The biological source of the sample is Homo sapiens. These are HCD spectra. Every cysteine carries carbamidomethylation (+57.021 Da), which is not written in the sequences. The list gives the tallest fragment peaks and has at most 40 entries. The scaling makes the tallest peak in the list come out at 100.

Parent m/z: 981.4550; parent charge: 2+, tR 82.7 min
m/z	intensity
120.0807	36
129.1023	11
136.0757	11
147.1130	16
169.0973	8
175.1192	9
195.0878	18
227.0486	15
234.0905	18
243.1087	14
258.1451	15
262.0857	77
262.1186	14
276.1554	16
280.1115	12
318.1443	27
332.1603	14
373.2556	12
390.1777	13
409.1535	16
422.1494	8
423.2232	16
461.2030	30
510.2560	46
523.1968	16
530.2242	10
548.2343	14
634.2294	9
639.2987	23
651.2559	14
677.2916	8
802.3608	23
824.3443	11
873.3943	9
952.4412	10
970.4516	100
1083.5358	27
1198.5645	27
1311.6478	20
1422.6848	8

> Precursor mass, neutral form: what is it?
1960.895 Da = 2 × (m/z − 1.00728).

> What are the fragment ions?
147.1130 = y1 +K, 276.1554 = y2 +E, 423.2232 = y3 +F, 510.2560 = y4 +S, 639.2987 = y5 +E, 802.3608 = y6 +Y, 873.3943 = y7 +A, 970.4516 = y8 +P, 1083.5358 = y9 +L, 1198.5645 = y10 +D, 1311.6478 = y11 +L, 262.0857 = b2 +TC, 409.1535 = b3 +F, 523.1968 = b4 +N, 651.2559 = b5 +Q, 129.1023 = y1-H2O, 258.1451 = y2-H2O, 952.4412 = y8-H2O, 1422.6848 = y12-NH3, 634.2294 = b5-NH3, 234.0905 = a2, 169.0973 = internal PA, 243.1087 = internal NQ, 262.1186 = internal FN, 332.1603 = internal PAY, 390.1777 = internal FNQ, 422.1494 = internal CFN, 461.2030 = internal PAYE, 548.2343 = internal PAYES, 120.0807 = immonium F, 136.0757 = immonium Y

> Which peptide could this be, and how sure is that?
* TCFNQLDLPAYESFEK | secure

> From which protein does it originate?
E3 ubiquitin-protein ligase HUWE1 (HUWE1, Q7Z6Z7), residues 4340 to 4355.